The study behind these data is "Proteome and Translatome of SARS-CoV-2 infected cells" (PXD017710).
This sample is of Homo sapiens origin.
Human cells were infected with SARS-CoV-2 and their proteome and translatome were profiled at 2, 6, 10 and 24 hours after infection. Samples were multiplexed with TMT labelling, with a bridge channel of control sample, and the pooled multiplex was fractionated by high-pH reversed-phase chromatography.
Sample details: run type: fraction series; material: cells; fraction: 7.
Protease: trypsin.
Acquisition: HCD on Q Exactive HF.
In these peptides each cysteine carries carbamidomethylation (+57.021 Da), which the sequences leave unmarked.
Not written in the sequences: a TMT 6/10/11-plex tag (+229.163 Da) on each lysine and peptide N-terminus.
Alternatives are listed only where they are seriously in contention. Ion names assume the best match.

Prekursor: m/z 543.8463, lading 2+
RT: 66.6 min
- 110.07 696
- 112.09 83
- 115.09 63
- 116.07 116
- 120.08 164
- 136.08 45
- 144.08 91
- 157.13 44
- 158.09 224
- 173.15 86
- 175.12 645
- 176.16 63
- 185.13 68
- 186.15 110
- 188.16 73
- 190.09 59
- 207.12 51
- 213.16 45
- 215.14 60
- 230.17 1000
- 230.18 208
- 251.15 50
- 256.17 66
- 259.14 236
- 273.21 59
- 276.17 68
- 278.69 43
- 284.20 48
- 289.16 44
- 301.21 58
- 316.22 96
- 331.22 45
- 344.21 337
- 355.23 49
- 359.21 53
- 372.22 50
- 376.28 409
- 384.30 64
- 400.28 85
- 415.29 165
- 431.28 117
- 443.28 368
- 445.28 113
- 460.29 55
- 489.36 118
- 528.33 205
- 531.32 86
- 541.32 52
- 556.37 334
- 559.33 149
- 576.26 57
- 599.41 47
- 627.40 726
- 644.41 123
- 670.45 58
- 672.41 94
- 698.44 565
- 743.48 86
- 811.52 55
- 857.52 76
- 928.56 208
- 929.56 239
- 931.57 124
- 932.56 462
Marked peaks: 175.12 is y1; 276.17 is y2; 460.29 is y4; 531.32 is y5; 644.41 is y6; 743.48 is y7; 344.21 is b1; 443.28 is b2; 556.37 is b3; 627.40 is b4; 698.44 is b5; 811.52 is b6; 158.09 is y1-NH3; 259.14 is y2-NH3; 372.22 is y3-NH3; 316.22 is a1; 415.29 is a2; 599.41 is a4; 670.45 is a5; 157.13 is internal-LA-CO; 185.13 is internal-LA; 213.16 is internal-VL; 215.14 is internal-IT; 256.17 is internal-LAA; 284.20 is internal-VLA; 355.23 is internal-VLAA; 112.09 is immonium R-NH3; 230.17 is cleaved tag
Putative peptide: NVLAAITR
Est. probability: 99%
Alternative assignments: n/a
Modifications: only the fixed ones
Elemental formula: C45[13C]4H88N13[15N]O13
Calculated monoisotopic mass: 1085.6760 Da
Error: +1.9 ppm
Share of listed intensity explained: 55%
Bond coverage: 7 of 7
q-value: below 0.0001
Protein match: Y+L amino acid transporter 2 (SLC7A6, Q92536)
Protein positions: 482-489